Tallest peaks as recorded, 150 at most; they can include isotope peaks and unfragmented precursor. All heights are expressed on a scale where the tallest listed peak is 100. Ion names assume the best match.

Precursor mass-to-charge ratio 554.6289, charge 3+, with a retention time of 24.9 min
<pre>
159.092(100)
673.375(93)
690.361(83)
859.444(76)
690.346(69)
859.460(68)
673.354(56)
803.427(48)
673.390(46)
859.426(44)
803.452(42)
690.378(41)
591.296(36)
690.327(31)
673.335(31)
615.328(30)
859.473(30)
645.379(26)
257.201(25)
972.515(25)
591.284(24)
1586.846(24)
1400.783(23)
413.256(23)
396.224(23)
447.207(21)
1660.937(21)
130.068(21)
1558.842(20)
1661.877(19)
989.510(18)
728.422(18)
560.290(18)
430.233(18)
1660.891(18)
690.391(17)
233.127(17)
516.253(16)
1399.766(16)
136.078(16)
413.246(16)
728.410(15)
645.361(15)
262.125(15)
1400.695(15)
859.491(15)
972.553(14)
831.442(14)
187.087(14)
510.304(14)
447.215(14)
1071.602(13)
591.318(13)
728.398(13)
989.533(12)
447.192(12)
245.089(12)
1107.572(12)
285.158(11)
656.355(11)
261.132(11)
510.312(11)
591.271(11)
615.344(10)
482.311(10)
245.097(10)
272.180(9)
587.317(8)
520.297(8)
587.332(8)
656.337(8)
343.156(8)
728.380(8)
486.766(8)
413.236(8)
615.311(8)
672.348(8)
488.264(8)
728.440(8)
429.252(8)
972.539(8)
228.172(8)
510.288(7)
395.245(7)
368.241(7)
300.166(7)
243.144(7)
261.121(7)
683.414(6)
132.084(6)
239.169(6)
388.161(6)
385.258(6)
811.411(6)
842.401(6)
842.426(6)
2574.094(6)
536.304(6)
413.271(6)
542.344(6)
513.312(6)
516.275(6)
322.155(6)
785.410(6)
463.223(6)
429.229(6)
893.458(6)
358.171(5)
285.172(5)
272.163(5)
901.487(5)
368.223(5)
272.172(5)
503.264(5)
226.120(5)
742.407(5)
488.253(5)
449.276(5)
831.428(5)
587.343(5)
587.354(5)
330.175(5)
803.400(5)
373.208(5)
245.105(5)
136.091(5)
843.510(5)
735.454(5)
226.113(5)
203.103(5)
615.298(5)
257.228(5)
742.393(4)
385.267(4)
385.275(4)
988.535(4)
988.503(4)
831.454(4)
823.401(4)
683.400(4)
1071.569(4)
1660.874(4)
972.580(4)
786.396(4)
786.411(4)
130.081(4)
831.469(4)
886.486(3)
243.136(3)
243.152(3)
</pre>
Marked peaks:
- y2+, 262.125
- y5+, 591.284
- y6+, 690.361
- y7+, 803.452
- y8+, 989.510
- b2+, 243.144
- b3+, 300.166
- b4+, 413.246
- b5+, 510.304
- b6+, 673.375
- b7+, 859.444
- b7++, 430.233
- b8+, 972.539
- b8++, 486.766
- b9+, 1071.602
- b9++, 536.304
- b12+, 1400.783
- b13+, 1586.846
- y6-H2O+, 672.348
- y6-NH3+, 673.335
- y7-H2O+, 785.410
- y7-NH3+, 786.396
- y8-NH3+, 972.515
- y11-NH3++, 673.354
- b2-NH3+, 226.120
- b4-H2O+, 395.245
- b4-NH3+, 396.224
- b6-NH3+, 656.337
- b7-NH3+, 842.426
- a3+, 272.180
- a4+, 385.258
- a5+, 482.311
- a6+, 645.379
- a7+, 831.454
- a13+, 1558.842
- parent++, 831.442
- parent+, 1661.877
- internal NGI, 285.158
- internal KNS, 330.175
- internal NSW, 388.161
- internal VKNS, 429.252
- internal PYW, 447.207
- internal KNSW, 516.253
- internal IPYW, 560.290
- imm. Y, 136.078
- imm. W, 159.092
- y7-H2O+ M+1, 786.411
Best hit: KNGIPYWIVKNSWG
Certainty: 0.99
Formula: C80H116N20O19; Theoretical neutral mass: 1660.8726 Da; Precursor error: -4.6 ppm; Matched intensity: 45%; From protein: Pro-cathepsin H (CTSH, P09668); Protein's organism: Homo sapiens; Order not shown by the fragments: K1-N2, K10-S12

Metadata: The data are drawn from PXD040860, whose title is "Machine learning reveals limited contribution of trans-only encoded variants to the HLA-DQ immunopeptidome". Source organism: Homo sapiens. Conditions of this sample: run type: fraction series; strain: IHW09072; material: HLA-homozygous B lymphoblastoid cells; medium: RPMI with 15% fetal bovine serum and sodium pyruvate; extract: HLA-DQ-bound peptides (SPVL3 antibody affinity eluate); fraction: RP-HPLC fraction 24. The peptides went into the measurement without being digested by a protease. For these measurements the instrument was TripleTOF 5600.